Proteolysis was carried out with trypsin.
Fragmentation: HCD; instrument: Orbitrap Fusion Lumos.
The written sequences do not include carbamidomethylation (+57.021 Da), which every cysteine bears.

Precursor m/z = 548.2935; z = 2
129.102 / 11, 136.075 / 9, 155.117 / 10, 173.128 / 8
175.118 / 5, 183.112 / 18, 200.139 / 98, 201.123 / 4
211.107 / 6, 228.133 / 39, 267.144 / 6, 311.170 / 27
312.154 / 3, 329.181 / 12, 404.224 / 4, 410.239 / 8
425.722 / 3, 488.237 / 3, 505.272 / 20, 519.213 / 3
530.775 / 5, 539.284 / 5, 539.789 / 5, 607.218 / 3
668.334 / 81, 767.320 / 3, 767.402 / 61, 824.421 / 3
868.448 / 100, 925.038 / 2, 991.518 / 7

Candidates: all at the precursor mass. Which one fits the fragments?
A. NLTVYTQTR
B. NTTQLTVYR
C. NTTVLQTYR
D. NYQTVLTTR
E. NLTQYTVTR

A
Compare the matched b and y ions: 8 for A, 1 for B, 1 for C, 1 for D and 5 for E.

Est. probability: 99%
Marked peaks: {"Imm-Y": 136.075, "internal TV-CO": 173.128, "y1+": 175.118, "internal TV-H2O": 183.112, "a2+": 200.139, "internal TV": 201.123, "b2-NH3+": 211.107, "b2+": 228.133, "b3-H2O+": 311.170, "b3-NH3+": 312.154, "b3+": 329.181, "y3+": 404.224, "b4-H2O+": 410.239, "y7-H2O++": 425.722, "y4+": 505.272, "precursor-H2O++": 539.284, "precursor-H2O++ 13C": 539.789, "y5+": 668.334, "y6+": 767.402, "y7+": 868.448}